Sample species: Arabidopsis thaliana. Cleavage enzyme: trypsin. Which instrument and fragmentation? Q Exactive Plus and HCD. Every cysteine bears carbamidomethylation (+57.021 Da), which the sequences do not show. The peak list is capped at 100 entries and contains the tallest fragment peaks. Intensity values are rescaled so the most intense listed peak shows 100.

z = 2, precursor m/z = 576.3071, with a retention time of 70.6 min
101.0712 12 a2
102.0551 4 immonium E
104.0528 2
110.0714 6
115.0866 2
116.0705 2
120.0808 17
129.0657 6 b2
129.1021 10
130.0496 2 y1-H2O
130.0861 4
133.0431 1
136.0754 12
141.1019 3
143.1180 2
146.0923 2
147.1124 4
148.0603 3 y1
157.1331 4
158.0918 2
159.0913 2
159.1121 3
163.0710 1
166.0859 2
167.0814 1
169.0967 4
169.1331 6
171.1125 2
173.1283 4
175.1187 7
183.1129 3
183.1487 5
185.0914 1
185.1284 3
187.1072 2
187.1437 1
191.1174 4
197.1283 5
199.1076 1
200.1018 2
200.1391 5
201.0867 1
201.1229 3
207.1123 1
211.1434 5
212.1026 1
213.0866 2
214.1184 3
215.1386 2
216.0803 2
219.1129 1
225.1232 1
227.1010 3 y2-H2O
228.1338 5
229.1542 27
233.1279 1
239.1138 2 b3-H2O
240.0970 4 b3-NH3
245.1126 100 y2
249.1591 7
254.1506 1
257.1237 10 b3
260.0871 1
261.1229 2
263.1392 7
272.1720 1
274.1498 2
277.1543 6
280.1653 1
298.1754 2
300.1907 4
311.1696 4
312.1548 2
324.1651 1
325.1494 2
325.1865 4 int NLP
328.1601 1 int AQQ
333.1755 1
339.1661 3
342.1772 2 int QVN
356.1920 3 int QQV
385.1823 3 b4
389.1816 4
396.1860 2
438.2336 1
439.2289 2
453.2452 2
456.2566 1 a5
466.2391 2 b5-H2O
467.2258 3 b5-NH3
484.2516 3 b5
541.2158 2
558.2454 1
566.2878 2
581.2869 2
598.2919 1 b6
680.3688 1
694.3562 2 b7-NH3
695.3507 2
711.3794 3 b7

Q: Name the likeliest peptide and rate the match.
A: GAQQVNLPVPE
Conf.: very high
Also possible: none in contention

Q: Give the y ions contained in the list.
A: y1 and y2.